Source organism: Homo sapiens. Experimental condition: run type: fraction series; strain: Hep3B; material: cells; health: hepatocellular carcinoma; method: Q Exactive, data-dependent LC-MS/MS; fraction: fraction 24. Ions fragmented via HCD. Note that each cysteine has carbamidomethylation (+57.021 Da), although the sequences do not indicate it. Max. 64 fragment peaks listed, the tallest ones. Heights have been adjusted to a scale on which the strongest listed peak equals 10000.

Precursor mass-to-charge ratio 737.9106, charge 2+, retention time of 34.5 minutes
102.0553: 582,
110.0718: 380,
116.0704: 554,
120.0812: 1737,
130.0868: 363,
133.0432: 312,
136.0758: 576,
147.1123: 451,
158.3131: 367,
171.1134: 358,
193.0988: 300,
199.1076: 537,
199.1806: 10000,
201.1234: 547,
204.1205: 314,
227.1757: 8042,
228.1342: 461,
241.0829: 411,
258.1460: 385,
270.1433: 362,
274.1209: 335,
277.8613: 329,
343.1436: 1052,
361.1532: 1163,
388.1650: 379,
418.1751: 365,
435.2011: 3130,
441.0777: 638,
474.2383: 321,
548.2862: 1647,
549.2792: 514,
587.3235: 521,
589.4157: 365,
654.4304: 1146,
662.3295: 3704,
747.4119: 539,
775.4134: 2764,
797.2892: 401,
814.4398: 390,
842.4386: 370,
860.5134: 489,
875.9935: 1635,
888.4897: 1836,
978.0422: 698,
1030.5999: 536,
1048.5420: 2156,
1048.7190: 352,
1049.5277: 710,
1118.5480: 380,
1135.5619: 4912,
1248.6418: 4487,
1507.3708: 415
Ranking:
- LILSCLLNICQK - 99%
Calculated monoisotopic mass: 1473.8047 Da
Precursor error: +1.3 ppm
Explained intensity: 76%
Bond coverage: 9 of 11
From protein: HEAT repeat-containing protein 1 (HEATR1, Q9H583)
Position in protein: 1254-1265
Residues whose order the peaks leave open: C10-Q11
Assignments:
102.0553: 582 (none),
110.0718: 380 (none),
116.0704: 554 (none),
120.0812: 1737 (none),
130.0868: 363 (y1-NH3),
133.0432: 312 (imm(C(cam))),
136.0758: 576 (none),
147.1123: 451 (y1),
158.3131: 367 (none),
171.1134: 358 (none),
193.0988: 300 (none),
199.1076: 537 (none),
199.1806: 10000 (a2),
201.1234: 547 (int. LS),
204.1205: 314 (none),
227.1757: 8042 (b2),
228.1342: 461 (int. LN),
241.0829: 411 (none),
258.1460: 385 (y2-NH3),
270.1433: 362 (none),
274.1209: 335 (int. CL),
277.8613: 329 (none),
343.1436: 1052 (int. LSC-H2O),
361.1532: 1163 (int. LSC),
388.1650: 379 (int. NIC),
418.1751: 365 (y3-NH3),
435.2011: 3130 (y3),
441.0777: 638 (none),
474.2383: 321 (int. ILSC),
548.2862: 1647 (y4),
549.2792: 514 (none),
587.3235: 521 (b5),
589.4157: 365 (none),
654.4304: 1146 (none),
662.3295: 3704 (y5),
747.4119: 539 (none),
775.4134: 2764 (y6),
797.2892: 401 (none),
814.4398: 390 (none),
842.4386: 370 (none),
860.5134: 489 (none),
875.9935: 1635 (none),
888.4897: 1836 (y7),
978.0422: 698 (none),
1030.5999: 536 (none),
1048.5420: 2156 (y8),
1048.7190: 352 (none),
1049.5277: 710 (none),
1118.5480: 380 (y9-NH3),
1135.5619: 4912 (y9),
1248.6418: 4487 (y10),
1507.3708: 415 (none)